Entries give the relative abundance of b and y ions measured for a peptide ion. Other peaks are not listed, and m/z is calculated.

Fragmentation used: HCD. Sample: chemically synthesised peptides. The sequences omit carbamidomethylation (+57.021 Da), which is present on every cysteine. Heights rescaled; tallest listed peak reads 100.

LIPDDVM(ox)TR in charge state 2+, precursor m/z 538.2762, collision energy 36
175.1190 | 9 y1 / 227.1754 | 15 b2 / 276.1666 | 8 y2 / 423.2020 | 15 y3 / 425.1922 | 91 y7^2 /
522.2704 | 28 y4 / 637.2974 | 57 y5 / 752.3243 | 100 y6 / 849.3771 | 73 y7

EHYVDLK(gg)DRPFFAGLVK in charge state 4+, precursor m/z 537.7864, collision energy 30
147.1128 | 34 y1 / 244.1656 | 7 y5^2 / 246.1812 | 18 y2 / 267.1088 | 42 b2 / 317.6998 | 1 y6^2 /
359.2653 | 4 y3 / 416.2867 | 33 y4 / 430.1721 | 26 b3 / 439.7604 | 3 y8^2 / 487.3239 | 43 y5 /
500.2484 | 4 b7^2 / 502.2927 | 26 y12^3 / 517.8109 | 17 y9^2 / 529.2405 | 10 b4 / 540.6350 | 2 y13^3 /
573.6578 | 1 y14^3 / 575.3244 | 100 y10^2 / 597.2934 | 2 b14^3 / 634.3923 | 14 y6 / 635.8124 | 3 b9^2 /
644.2675 | 39 b5 / 673.6985 | 9 y16^3 / 696.3933 | 43 y11^2 / 752.9354 | 9 y12^2 / 757.3515 | 13 b6 /
757.8730 | 7 b11^2 / 781.4607 | 3 y7 / 810.4489 | 16 y13^2 / 866.9257 | 2 b13^2 / 878.5134 | 5 y8 /
895.4365 | 8 b14^2

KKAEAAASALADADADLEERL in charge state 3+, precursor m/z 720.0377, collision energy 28
129.1022 | 59 b2^2 / 132.1019 | 5 y1 / 288.2030 | 17 y2 / 379.2138 | 13 b8^2 / 414.7323 | 39 b9^2 /
417.2456 | 28 y3 / 457.2769 | 37 b4 / 471.2744 | 49 b10^2 / 506.7929 | 39 b11^2 / 528.3140 | 10 b5 /
546.2882 | 42 y4 / 564.3064 | 80 b12^2 / 599.3511 | 24 b6 / 599.8250 | 20 b13^2 / 657.3384 | 43 b14^2 /
659.3723 | 46 y5 / 670.3882 | 23 b7 / 692.8570 | 16 b15^2 / 750.3704 | 21 b16^2 / 757.4203 | 15 b8 /
774.3992 | 75 y6 / 806.9125 | 10 b17^2 / 828.4574 | 81 b9 / 845.4363 | 65 y7 / 941.5414 | 39 b10 /
960.4633 | 100 y8 / 1012.5786 | 20 b11 / 1015.5055 | 13 y20^2 / 1031.5004 | 50 y9 / 1146.5273 | 80 y10 /
1217.5645 | 47 y11

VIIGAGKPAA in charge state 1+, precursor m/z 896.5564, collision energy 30
213.1598 | 92 b2 / 258.1448 | 74 y3 / 326.2438 | 23 b3 / 383.2653 | 79 b4 / 386.2398 | 54 y4 /
443.2613 | 54 y5 / 454.3024 | 77 b5 / 511.3239 | 67 b6 / 514.2984 | 23 y6 / 571.3198 | 53 y7 /
639.4188 | 100 b7 / 684.4039 | 38 y8 / 736.4716 | 33 b8 / 807.5087 | 21 b9

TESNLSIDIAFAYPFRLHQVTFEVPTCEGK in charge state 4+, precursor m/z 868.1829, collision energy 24
231.0975 | 100 b2 / 318.1296 | 14 b3 / 432.1725 | 14 b4 / 545.2566 | 36 b5 / 691.3079 | 50 y6 /
768.3988 | 7 b20^3 / 790.3763 | 21 y7 / 809.4036 | 7 y20^3 / 909.1196 | 14 y23^3 / 919.4189 | 14 y8 /
946.8143 | 14 y24^3 / 973.4836 | 7 b9 / 975.8250 | 64 y25^3 / 1013.5197 | 21 y26^3 / 1023.0173 | 43 y17^2 /
1051.5339 | 14 y27^3 / 1066.4874 | 14 y9 / 1080.5447 | 93 y28^3 / 1104.5490 | 29 y18^2 / 1140.0675 | 21 y19^2 /
1167.5350 | 14 y10 / 1213.6017 | 14 y20^2 / 1249.1202 | 14 y21^2 / 1363.1758 | 7 y23^2

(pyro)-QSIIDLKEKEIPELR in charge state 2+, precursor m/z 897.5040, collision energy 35
175.1190 | 36 y1 / 199.0713 | 2 b2 / 288.2030 | 88 y2 / 312.1554 | 22 b3 / 417.2456 | 4 y3 /
425.2395 | 60 b4 / 442.7636 | 2 y7^2 / 507.2849 | 2 y8^2 / 514.2984 | 95 y4 / 540.2664 | 64 b5 /
571.3324 | 25 y9^2 / 627.3824 | 57 y5 / 627.8745 | 54 y10^2 / 653.3505 | 5 b6 / 685.3879 | 19 y11^2 /
741.9299 | 13 y12^2 / 756.4250 | 50 y6 / 798.4720 | 3 y13^2 / 884.5200 | 75 y7 / 910.4880 | 17 b8 /
1013.5626 | 100 y8 / 1038.5830 | 5 b9 / 1141.6576 | 61 y9 / 1167.6256 | 8 b10 / 1254.7416 | 18 y10 /
1280.7096 | 11 b11 / 1369.7686 | 31 y11 / 1482.8527 | 3 y12 / 1506.8051 | 4 b13 / 1619.8890 | 1 b14

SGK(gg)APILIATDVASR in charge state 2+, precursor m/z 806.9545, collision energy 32
175.1190 | 2 y1 / 262.1510 | 1 y2 / 333.1881 | 2 y3 / 387.1987 | 20 b3 / 432.2565 | 10 y4 /
458.2358 | 35 b4 / 547.2834 | 2 y5 / 555.2885 | 1 b5 / 578.3402 | 2 y11^2 / 648.3311 | 4 y6 /
668.3726 | 3 b6 / 719.3682 | 19 y7 / 781.4567 | 3 b7 / 832.4523 | 13 y8 / 894.5407 | 2 b8 /
945.5364 | 18 y9 / 1058.6205 | 4 y10 / 1155.6732 | 100 y11 / 1226.7103 | 26 y12

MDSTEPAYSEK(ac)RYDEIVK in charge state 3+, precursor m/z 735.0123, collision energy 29
147.1128 | 13 y1 / 246.1812 | 12 y2 / 247.0747 | 23 b2 / 334.1067 | 6 b3 / 359.2653 | 2 y3 /
488.3079 | 7 y4 / 564.1970 | 1 b5 / 654.8433 | 4 y10^2 / 736.3750 | 2 y11^2 / 771.8936 | 6 y12^2 /
820.4199 | 100 y13^2 / 884.9412 | 14 y14^2 / 935.4651 | 11 y15^2 / 978.9811 | 33 y16^2 / 1036.4945 | 24 y17^2 /
1308.6794 | 2 y10

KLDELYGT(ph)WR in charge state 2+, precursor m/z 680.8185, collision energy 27
175.1190 | 23 y1 / 242.1863 | 22 b2 / 357.2133 | 34 b3 / 361.1983 | 100 y2 / 486.2558 | 16 b4 /
599.2338 | 16 y4 / 599.3399 | 34 b5 / 762.4033 | 18 b6 / 819.4247 | 8 b7 / 875.3811 | 24 y6 /
1000.4387 | 4 b8 / 1004.4237 | 17 y7 / 1119.4507 | 45 y8 / 1232.5348 | 27 y9

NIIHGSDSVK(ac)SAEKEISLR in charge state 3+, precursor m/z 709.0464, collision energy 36
175.1190 | 38 y1 / 228.1343 | 84 b2 / 288.2030 | 4 y2 / 341.2183 | 22 b3 / 373.2320 | 9 y6^2 /
375.2350 | 23 y3 / 478.2773 | 14 b4 / 488.3191 | 37 y4 / 516.7878 | 6 y9^2 / 535.2987 | 5 b5 /
601.8406 | 23 y10^2 / 617.3617 | 41 y5 / 694.8908 | 6 y12^2 / 737.3577 | 7 b7 / 745.4567 | 53 y6 /
752.4043 | 14 y13^2 / 795.9203 | 8 y14^2 / 824.4310 | 58 y15^2 / 874.4993 | 34 y7 / 892.9605 | 68 y16^2 /
923.4581 | 6 b9 / 945.5364 | 56 y8 / 949.5025 | 9 y17^2 / 1032.5684 | 100 y9 / 1202.6740 | 54 y10 /
1647.8549 | 14 y15

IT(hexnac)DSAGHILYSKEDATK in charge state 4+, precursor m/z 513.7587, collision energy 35
147.1128 | 27 y1 / 248.1605 | 34 y2 / 319.1976 | 43 y3 / 389.7007 | 2 y7^2 / 434.2245 | 29 y4 /
471.2324 | 4 y8^2 / 507.2632 | 4 y14^3 / 563.2672 | 30 y5 / 584.3164 | 8 y10^2 / 652.8459 | 24 y11^2 /
681.3566 | 34 y12^2 / 691.3621 | 18 y6 / 716.8752 | 19 y13^2 / 760.3912 | 63 y14^2 / 778.3941 | 51 y7 /
809.9016 | 10 b13^2 / 817.9047 | 100 y15^2 / 941.4575 | 67 y8 / 1054.5415 | 99 y9 / 1167.6256 | 55 y10 /
1304.6844 | 7 y11 / 1361.7059 | 6 y12